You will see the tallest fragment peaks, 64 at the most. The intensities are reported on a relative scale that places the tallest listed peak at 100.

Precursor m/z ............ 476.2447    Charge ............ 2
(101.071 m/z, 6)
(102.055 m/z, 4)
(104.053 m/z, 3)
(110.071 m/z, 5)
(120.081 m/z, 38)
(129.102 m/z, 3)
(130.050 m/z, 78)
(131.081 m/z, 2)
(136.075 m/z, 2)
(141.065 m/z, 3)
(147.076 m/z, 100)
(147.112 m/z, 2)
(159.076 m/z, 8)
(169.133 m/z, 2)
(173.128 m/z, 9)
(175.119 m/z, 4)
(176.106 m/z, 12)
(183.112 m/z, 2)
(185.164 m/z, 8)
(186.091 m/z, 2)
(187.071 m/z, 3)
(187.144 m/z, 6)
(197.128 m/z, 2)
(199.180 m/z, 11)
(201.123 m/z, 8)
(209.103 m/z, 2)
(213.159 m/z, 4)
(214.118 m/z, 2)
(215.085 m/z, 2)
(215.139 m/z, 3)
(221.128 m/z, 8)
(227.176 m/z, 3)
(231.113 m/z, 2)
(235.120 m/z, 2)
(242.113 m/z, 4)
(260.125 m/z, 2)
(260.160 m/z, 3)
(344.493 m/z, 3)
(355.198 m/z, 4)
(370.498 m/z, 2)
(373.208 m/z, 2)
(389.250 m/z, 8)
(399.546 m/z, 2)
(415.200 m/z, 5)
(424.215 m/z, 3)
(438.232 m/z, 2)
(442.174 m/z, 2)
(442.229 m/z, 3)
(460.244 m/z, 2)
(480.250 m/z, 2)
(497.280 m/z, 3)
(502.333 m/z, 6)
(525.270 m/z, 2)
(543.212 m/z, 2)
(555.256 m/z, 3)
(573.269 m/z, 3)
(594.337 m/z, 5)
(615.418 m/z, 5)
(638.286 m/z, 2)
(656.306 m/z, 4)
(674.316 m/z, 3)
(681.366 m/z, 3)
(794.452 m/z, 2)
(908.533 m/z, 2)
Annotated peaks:
ion	m/z
imm Q	101.07
imm M	104.05
y1-NH3	130.05
a2	131.08
b2-H2O	141.07
y1	147.08
b2	159.08
int LS-CO	173.13
int LS-H2O	183.11
int TL-CO	187.14
int TL-H2O	197.13
int LS	201.12
int TL	215.14
b3-H2O	242.11
b3	260.13
y2	260.16
b4-H2O	355.20
b4	373.21
b5-H2O	442.23
b5	460.24
b6-H2O	573.27
b7-H2O	674.32
Candidate sequences:
#1 TGTLSMTIQ - 99%
Elemental formula: C39H70N10O15S | Precursor mass error: +0.6 ppm | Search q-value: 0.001 | Specificity: one end was not made by the enzyme | Residues the ladder does not order: T1-G2, M6-T7

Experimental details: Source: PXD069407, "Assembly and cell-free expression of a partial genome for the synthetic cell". A multicistronic plasmid carrying several genes relevant to a synthetic cell, forming a partial minimal genome, was expressed in the recombinant PURE cell-free system. Digest: trypsin. The peptides were measured on Q Exactive.